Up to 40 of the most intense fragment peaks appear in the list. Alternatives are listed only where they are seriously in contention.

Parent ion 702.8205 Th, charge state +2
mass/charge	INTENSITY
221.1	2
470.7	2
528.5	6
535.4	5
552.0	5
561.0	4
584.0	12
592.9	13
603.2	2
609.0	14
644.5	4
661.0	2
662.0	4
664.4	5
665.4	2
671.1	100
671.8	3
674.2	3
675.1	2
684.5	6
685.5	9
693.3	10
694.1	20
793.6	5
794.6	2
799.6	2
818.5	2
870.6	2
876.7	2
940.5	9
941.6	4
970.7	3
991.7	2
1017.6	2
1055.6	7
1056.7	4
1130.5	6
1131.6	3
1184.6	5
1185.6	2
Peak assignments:
535.4: y4
664.4: y5 +E
793.6: y6 +E
940.5: y7 +M(+15.99)
470.7: y7^2
1055.6: y8 +D
528.5: y8^2
1184.6: y9 +E
592.9: y9^2
221.1: b2 +GY
1130.5: b9
584.0: y9-H2O^2
694.1: parent-H2O^2
665.4: y5 13C
794.6: y6 13C
941.6: y7 13C
1056.7: y8 13C
1131.6: b9 13C
1185.6: y9 13C
Proposed peptide: GYEDM(+15.99)EEFLKK
Probability correct: 0.99
Chemical formula: C62H93N13O22S | Mass error: -1.0 ppm | Share of listed intensity explained: 39% | Bond coverage: 7 of 10 | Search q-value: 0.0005

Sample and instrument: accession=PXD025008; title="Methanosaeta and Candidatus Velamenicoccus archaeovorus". Differential ultracentrifugation (10 000 S and 100 S), protein extraction, SDS-PAGE with 10 slices per lane, in-gel trypsin digestion, C18 ZipTip cleanup, Easy-nLC II nano-HPLC with LTQ Orbitrap Velos MS/MS. Recorded for this sample: run type: fraction series; organism: Methanosaeta and Candidatus Velamenicoccus archaeovorus (enrichment culture); material: cells; medium: methanogenic medium with limonene as carbon source; fraction: gel slice 10. Protease used: trypsin. Instrument and fragmentation method: LTQ Orbitrap Velos, CID. Fragment tolerance: 0.5 m/z.